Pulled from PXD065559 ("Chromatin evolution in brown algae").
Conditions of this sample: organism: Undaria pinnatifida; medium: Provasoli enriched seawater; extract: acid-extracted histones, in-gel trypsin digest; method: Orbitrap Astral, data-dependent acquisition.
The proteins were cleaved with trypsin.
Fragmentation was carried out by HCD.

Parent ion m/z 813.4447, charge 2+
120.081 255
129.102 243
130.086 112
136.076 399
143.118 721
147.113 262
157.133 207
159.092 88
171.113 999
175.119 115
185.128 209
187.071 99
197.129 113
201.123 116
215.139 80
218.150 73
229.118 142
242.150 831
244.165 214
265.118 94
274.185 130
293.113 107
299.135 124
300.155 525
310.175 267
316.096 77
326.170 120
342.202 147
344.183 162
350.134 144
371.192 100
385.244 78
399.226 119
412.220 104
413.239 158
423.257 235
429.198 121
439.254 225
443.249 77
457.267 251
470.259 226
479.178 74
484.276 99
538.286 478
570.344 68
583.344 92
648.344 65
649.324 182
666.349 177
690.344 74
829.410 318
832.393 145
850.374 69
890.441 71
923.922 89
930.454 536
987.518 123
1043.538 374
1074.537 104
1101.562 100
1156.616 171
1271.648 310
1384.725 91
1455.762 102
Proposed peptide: AVALDLLTYQN(+0.98)LYK [confident, 98%]
PTMs: deamidation on N11
Theoretical neutral mass: 1624.8712 Da
Error: +2.2 ppm
Protein match: ATP synthase CF0 subunit B (atpG, A0A6B7ILF6)
Location: 90-103
Measured neutral mass: 1624.875 Da
Residues whose order the peaks leave open: A1-V2
Ion assignments: 129.102 y1-H2O | 130.086 y1-NH3 | 136.076 immonium Y | 143.118 a2 | 147.113 y1 | 157.133 int(AL-CO) | 171.113 b2 | 185.128 int(AL) | 197.129 int(LT-H2O) | 201.123 int(LD-CO) | 215.139 int(LT) | 229.118 int(LD) | 242.150 b3 | 265.118 int(TY) | 300.155 int(ALD) | 310.175 y2 | 342.202 int(LDL) | 413.239 int(ALDL) | 423.257 y3 | 443.249 int(DLLT) | 470.259 b5 | 538.286 y4 | 583.344 b6 | 649.324 y5-NH3 | 666.349 y5 | 829.410 y6 | 930.454 y7 | 1043.538 y8 | 1156.616 y9 | 1271.648 y10 | 1384.725 y11 | 1455.762 y12